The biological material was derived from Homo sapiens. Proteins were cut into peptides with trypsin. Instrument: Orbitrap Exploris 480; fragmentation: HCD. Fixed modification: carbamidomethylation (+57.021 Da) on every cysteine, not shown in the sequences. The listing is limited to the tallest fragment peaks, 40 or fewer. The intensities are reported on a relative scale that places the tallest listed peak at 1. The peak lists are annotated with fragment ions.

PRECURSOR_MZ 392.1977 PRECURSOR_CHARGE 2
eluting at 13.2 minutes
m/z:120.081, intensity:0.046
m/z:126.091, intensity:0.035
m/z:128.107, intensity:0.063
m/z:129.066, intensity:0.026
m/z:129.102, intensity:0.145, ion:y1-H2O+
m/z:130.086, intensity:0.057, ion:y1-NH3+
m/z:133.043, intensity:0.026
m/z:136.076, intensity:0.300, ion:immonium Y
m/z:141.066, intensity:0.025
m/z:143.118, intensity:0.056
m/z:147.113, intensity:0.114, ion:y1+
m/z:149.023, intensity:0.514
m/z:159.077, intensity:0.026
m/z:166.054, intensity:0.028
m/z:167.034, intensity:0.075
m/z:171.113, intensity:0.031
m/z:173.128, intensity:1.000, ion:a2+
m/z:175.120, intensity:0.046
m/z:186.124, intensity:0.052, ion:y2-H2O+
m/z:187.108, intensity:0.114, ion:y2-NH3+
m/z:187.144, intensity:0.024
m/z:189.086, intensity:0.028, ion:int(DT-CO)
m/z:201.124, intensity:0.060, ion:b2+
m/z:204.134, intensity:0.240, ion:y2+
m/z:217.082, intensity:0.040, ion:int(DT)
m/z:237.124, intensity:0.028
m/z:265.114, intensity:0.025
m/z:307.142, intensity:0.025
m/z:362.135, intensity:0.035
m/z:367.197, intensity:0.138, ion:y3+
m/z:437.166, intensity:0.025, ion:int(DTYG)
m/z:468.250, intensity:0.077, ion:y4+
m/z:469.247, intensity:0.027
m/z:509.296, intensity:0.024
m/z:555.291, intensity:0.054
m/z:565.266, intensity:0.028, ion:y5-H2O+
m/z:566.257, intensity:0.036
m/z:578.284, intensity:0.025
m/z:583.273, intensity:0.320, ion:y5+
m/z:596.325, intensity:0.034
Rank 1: SIDTYGK
Assignment confidence: very strong, 99%
Modifications: none
Theoretical neutral mass: 782.3810 Da
Explained intensity: 67%
Bond coverage: 5 of 6
Source protein: Maltase-glucoamylase (MGAM, O43451)
Location: 2653-2659
Protein's organism: Homo sapiens
Measured neutral mass: 782.381 Da
Cleavage: one end was not made by the enzyme
Residues the ladder does not order: S1-I2